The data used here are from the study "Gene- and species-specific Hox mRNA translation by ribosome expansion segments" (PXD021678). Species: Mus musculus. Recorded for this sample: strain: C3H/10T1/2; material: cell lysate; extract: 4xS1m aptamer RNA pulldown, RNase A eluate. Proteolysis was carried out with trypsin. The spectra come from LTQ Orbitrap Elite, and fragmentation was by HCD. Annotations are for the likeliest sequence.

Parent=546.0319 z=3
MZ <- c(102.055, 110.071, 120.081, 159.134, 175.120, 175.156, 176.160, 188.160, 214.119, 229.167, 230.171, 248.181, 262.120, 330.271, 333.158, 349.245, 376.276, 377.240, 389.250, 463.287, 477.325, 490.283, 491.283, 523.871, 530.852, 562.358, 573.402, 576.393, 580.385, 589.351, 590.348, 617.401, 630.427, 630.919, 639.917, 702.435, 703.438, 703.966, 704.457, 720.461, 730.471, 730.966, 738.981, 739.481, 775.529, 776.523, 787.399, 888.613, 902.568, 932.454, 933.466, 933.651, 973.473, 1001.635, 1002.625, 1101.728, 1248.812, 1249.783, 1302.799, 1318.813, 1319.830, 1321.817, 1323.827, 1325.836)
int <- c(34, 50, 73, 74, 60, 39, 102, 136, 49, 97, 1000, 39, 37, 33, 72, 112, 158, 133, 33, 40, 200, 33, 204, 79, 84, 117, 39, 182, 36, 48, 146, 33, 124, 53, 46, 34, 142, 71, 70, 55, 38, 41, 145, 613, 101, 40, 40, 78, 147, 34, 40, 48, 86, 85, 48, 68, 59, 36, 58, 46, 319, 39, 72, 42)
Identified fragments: immonium F 120.081 | cleaved tag 230.171 | a1 349.245 | y1 376.276 | b1 377.240 | a2 463.287 | y2 477.325 | b2 491.283 | y5(2+) 523.871 | b5(2+) 530.852 | a3 562.358 | y6(2+) 573.402 | y3 576.393 | b6(2+) 580.385 | b3 590.348 | y7(2+) 630.427 | b4 703.438 | y4 933.651
Candidate: [TMT6plex]-FNVLK[TMT6plex]VTK[TMT6plex] - 99%
Mods: a TMT 6/10/11-plex tag on the N-terminus, a TMT 6/10/11-plex tag on K5 and a TMT 6/10/11-plex tag on K8 | Formula: C69[13C]12H137N14[15N]3O17 | Monoisotopic mass: 1635.0692 Da | Cleavages seen: 7 of 7 | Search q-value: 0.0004 | Observed mass: 1635.074 Da